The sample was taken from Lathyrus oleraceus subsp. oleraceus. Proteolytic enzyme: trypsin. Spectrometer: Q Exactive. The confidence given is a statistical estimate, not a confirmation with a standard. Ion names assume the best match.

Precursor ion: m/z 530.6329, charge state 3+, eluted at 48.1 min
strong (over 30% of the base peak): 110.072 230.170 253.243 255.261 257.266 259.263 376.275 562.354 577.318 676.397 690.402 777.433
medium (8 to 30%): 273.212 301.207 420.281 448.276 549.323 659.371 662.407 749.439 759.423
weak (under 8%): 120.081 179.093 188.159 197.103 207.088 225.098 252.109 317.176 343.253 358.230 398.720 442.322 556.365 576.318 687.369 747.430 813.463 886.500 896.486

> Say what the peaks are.
- y1+ +K(+229.16), 376.28
- y2+ +W, 562.35
- y3+ +N, 676.40
- y4+ +H, 813.46
- b1+ +(+229.16)-A, 301.21
- b2+ +F, 448.28
- b3+ +E, 577.32
- b4+ +L, 690.40
- b5+ +S, 777.43
- y3-NH3+, 659.37
- y4-NH3++, 398.72
- b5-H2O+, 759.42
- b6-H2O+, 896.49
- a1+, 273.21
- a2+, 420.28
- a3+, 549.32
- a4+, 662.41
- a5+, 749.44
- internal SH-CO, 197.10
- internal SH-H2O, 207.09
- internal SH, 225.10
- internal HN, 252.11
- Imm-H, 110.07
- Imm-F, 120.08
- whole tag, 230.17

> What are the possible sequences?
(+229.16)-AFELSHNWK(+229.16)
How sure: 99%